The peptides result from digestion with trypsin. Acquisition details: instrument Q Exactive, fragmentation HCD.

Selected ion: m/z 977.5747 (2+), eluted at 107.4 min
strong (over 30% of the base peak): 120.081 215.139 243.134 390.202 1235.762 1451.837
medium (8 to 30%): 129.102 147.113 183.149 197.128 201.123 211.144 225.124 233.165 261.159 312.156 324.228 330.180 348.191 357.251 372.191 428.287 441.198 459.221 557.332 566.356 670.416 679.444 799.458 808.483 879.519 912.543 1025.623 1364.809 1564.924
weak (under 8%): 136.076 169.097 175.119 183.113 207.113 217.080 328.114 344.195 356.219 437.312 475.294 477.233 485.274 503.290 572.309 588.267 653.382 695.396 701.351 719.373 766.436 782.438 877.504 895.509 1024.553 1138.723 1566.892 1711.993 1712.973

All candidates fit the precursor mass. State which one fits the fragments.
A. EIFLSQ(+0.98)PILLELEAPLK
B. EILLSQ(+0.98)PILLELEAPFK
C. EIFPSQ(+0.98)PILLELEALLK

EIFLSQ(+0.98)PILLELEAPLK (A). The b and y ions that match come to 18 for A, 6 for B and 5 for C.

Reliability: almost certain, 99%
Assigned peaks: 120.081 is imm(F), 1235.762 is y11, 243.134 is b2, 215.139 is a2, 390.202 is b3, 1451.837 is y13, 357.251 is y3, 233.165 is internal IF-CO, 372.191 is b3-H2O, 428.287 is y4, 1364.809 is y12, 261.159 is internal IF, 1025.623 is y9, 566.356 is internal PILLE, 912.543 is y8, 670.416 is y6, 799.458 is y7, 211.144 is internal PI, 183.149 is internal PI-CO, 330.180 is internal FLS-H2O, 147.113 is y1, 129.102 is y1-H2O, 1564.924 is y14, 324.228 is internal PIL, 201.123 is internal LS, 557.332 is y5, 348.191 is internal FLS, 225.124 is b2-H2O, 679.444 is internal PILLEL, 572.309 is b5-H2O, 217.080 is internal SQ(+0.98), 782.438 is y7-NH3, 503.290 is b4, 653.382 is y6-NH3, 437.312 is internal PILL, 719.373 is b6, 895.509 is y8-NH3, 1138.723 is y10, 1711.993 is y15, 485.274 is b4-H2O, 183.113 is internal LS-H2O, 475.294 is a4, 169.097 is internal AP, 356.219 is internal LLE, 477.233 is internal FLSQ(+0.98), 701.351 is b6-H2O